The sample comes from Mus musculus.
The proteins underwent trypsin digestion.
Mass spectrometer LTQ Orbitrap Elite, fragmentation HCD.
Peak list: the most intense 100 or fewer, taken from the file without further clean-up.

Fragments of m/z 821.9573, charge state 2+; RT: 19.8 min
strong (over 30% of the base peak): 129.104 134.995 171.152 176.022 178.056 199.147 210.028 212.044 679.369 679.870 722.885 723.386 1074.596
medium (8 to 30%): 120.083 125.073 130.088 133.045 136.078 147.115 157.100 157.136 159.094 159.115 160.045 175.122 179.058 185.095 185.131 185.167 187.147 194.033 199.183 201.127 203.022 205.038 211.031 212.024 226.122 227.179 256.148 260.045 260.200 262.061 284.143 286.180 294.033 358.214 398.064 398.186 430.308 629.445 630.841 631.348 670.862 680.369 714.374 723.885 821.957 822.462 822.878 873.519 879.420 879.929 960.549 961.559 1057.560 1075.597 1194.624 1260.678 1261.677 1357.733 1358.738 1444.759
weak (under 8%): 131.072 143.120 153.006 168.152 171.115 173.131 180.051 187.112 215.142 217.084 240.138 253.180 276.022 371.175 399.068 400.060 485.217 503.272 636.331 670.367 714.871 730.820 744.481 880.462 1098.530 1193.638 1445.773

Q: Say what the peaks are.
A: 147.115 y1 +K, 260.200 y2 +I, 430.308 y4 +GL, 629.445 y6 +AK, 873.519 y8 +ED, 960.549 y9 +S, 1074.596 y10 +N, 1260.678 y11 +W, 630.841 y11^2, 1357.733 y12 +P, 679.369 y12^2, 1444.759 y13 +S, 722.885 y13^2, 199.147 b2 +VV, 286.180 b3 +S, 129.104 y1-18, 130.088 y1-17, 1057.560 y10-17, 670.367 y12-18^2, 670.862 y12-17^2, 714.374 y13-17^2, 171.152 a2, 821.957 prec^2, 371.175 internal SPW, 398.186 internal PWN, 159.094 immonium W, 679.870 y12^2 isotope, 680.369 y12^2 2nd isotope, 714.871 y13-17^2 isotope, 723.386 y13^2 isotope, 723.885 y13^2 2nd isotope, 822.462 prec^2 isotope, 961.559 y9 isotope, 1075.597 y10 isotope, 1261.677 y11 isotope, 1358.738 y12 isotope, 1445.773 y13 isotope

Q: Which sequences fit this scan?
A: VVSPWNSEDAKGLIK, probability 0.90